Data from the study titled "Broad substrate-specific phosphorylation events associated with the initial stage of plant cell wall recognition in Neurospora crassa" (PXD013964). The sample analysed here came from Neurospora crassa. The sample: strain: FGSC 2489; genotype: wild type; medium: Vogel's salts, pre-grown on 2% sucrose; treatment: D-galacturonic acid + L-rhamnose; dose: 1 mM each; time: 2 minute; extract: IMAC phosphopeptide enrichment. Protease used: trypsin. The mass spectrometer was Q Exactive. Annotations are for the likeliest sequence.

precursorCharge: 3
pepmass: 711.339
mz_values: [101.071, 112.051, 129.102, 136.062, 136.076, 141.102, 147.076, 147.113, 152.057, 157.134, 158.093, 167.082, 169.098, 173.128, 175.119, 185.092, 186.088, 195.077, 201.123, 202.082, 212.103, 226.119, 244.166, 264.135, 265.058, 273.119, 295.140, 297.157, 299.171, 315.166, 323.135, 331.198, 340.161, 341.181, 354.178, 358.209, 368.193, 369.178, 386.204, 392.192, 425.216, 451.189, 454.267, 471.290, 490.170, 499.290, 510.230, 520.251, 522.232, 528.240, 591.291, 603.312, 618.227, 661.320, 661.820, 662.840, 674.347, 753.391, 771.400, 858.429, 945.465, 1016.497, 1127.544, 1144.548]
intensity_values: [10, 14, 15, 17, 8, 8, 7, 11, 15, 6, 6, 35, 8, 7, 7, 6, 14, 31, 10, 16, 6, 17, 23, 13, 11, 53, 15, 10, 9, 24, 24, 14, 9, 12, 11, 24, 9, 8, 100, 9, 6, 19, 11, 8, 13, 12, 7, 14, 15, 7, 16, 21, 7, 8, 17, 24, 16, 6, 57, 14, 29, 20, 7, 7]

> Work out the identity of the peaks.
y1 +K at 147.113, y2 +P at 244.166, y3 +S at 331.198, y6 +GSQ at 603.312, y7 +A at 674.347, y8 +P at 771.400, y9 +S at 858.429, y10 +S at 945.465, y11 +A at 1016.497, b2 +IS at 201.123, b3 +N at 315.166, b4 +A at 386.204, b5 +I at 499.290, y1-H2O at 129.102, y8-H2O at 753.391, y12-NH3 at 1127.544, b3-H2O at 297.157, b4-H2O at 368.193, b4-NH3 at 369.178, a2 at 173.128, a4 at 358.209, a5 at 471.290, int PA-CO at 141.102, int NA-CO at 158.093, int SP-H2O at 167.082, int PA at 169.098, int SP at 185.092, int NA at 186.088, int SN at 202.082, int PQ at 226.119, int PS[Phospho] at 265.058, int SNA at 273.119, int NAI at 299.171, int PQQ at 354.178, int PQQA at 425.216, int PS[Phospho]PQ at 490.170, int PAGSQS at 528.240, int PS[Phospho]PQQ at 618.227, imm. Q at 101.071

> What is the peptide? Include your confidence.
ISNAIPS[Phospho]PQQASSPAGSQSPK
Chance of being right: 99%
Lower-ranked matches: none

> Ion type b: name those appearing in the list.
b2, b3, b4 and b5.